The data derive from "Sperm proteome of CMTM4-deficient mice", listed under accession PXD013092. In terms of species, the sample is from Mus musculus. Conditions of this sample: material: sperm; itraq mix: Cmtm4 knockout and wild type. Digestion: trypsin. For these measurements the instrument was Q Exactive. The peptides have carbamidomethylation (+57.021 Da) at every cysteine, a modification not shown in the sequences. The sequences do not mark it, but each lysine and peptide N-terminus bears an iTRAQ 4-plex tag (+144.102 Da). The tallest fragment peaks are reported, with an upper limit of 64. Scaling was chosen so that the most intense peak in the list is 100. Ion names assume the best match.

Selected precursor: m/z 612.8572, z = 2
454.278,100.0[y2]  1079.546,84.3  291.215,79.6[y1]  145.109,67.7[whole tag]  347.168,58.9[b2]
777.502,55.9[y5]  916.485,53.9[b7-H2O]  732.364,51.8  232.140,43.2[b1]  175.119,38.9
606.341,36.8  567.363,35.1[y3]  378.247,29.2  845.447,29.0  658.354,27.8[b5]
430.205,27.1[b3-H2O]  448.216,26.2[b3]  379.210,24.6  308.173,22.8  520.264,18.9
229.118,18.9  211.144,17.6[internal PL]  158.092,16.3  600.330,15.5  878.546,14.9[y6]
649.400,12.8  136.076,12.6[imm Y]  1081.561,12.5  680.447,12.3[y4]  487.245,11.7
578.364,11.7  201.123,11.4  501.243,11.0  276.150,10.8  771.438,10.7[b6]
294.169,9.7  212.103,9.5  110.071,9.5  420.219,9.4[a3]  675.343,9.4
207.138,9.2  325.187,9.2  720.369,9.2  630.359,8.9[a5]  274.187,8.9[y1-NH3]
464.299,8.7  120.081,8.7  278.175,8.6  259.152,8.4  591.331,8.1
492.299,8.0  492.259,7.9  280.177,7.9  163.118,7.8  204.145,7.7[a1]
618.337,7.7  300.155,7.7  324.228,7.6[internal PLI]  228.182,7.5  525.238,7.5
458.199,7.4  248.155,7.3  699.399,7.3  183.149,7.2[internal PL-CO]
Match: SDTPLIYK
Confidence: very high, 99%
Modifications: only the fixed ones; Monoisotopic mass: 1223.7005 Da; Error: -0.6 ppm; Bonds covered: 7 of 7; Order not shown by the fragments: none